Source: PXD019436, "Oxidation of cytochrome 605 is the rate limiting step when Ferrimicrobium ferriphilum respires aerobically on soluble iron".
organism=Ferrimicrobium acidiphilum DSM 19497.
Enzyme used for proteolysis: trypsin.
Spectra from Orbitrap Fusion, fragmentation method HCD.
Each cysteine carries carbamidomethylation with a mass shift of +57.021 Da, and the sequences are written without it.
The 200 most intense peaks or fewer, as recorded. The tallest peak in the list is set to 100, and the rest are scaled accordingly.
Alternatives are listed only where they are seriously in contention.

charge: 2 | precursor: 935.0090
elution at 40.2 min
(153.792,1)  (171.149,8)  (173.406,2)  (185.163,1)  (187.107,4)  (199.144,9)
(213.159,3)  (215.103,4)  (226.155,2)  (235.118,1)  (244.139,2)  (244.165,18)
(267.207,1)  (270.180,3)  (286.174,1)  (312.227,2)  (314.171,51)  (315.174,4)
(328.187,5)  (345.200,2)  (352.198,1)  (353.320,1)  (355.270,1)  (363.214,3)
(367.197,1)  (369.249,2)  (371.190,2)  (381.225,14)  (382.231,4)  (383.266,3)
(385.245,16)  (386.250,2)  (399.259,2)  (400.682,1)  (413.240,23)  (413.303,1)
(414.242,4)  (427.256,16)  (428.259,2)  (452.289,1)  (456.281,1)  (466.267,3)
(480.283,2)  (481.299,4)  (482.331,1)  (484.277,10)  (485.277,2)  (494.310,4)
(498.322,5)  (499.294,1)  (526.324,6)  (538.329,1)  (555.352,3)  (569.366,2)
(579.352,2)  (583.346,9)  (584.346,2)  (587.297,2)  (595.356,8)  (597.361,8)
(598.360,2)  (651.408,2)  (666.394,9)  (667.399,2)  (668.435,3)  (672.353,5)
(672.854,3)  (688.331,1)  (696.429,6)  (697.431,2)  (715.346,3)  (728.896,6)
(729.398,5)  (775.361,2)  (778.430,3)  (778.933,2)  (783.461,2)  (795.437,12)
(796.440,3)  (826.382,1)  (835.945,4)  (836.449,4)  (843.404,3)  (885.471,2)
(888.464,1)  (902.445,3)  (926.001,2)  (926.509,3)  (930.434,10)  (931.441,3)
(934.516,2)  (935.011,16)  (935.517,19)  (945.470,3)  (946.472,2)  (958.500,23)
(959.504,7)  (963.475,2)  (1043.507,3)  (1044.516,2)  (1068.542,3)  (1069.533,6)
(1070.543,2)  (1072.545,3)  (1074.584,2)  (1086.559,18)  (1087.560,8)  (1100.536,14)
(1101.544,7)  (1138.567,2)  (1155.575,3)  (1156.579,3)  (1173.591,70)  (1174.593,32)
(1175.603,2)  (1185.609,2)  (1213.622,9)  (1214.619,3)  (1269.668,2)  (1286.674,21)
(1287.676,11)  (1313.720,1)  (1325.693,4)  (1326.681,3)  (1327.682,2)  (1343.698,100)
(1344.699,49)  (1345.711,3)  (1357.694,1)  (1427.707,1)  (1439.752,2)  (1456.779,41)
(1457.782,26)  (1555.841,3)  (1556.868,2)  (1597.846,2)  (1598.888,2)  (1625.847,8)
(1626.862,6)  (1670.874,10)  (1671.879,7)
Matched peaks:
y2 244.165
y3 381.225
y4 494.310
y5 595.356
y6 666.394
y7 795.437
y8 958.500
y9 1086.559
y10 1173.591
y10(2+) 587.297
y11 1286.674
y12 1343.698
y12(2+) 672.353
y13 1456.779
y13(2+) 728.896
y14 1555.841
y14(2+) 778.430
y15 1670.874
y15(2+) 835.945
y16(2+) 885.471
b2 199.144
b3 314.171
b4 413.240
b5 526.324
b6 583.346
b7 696.429
b8 783.461
b10 1074.584
b15 1625.847
y2-H2O 226.155
y3-H2O 363.214
y9-H2O 1068.542
y9-NH3 1069.533
y10-H2O 1155.575
y12-H2O 1325.693
y13-NH3 1439.752
b11-H2O 1185.609
b13-H2O 1357.694
a2 171.149
a3 286.174
a4 385.245
a6 555.352
a7 668.435
precursor-H2O(2+) 926.001
precursor(2+) 935.011
internal VL-CO 185.163
internal VD-CO 187.107
internal VL 213.159
internal VD 215.103
internal HP 235.118
internal VLG 270.180
internal DVL 328.187
internal TLH 352.198
internal VLGL 383.266
internal VDVL 427.256
b3 iso1 315.174
y3 iso1 382.231
a4 iso1 386.250
b4 iso1 414.242
internal VDVL iso1 428.259
b6 iso1 584.346
y6 iso1 667.399
y12(2+) iso1 672.854
b7 iso1 697.431
y13(2+) iso1 729.398
y14(2+) iso1 778.933
y7 iso1 796.440
y15(2+) iso1 836.449
precursor-H2O(2+) iso1 926.509
precursor(2+) iso1 935.517
y8 iso1 959.504
y9-NH3 iso1 1070.543
y9 iso1 1087.560
y10-H2O iso1 1156.579
y10 iso1 1174.593
y10 iso2 1175.603
y11 iso1 1287.676
y12 iso1 1344.699
y12 iso2 1345.711
y13 iso1 1457.782
b15 iso1 1626.862
y15 iso1 1671.879
Best candidate: VVDVLGLSQYEATLHPK
Est. probability: 0.99
Modified residues: none | Elemental formula: C85H137N21O26 | Calculated monoisotopic mass: 1868.0044 Da | Share of listed intensity explained: 84% | Cleavages seen: 15 of 16 | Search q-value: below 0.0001 | Protein: Penicillin-binding protein PbpB (pbpB1, A0A0D8FXR8) | Protein's organism: Ferrimicrobium acidiphilum | Order taken from the database: P16-K17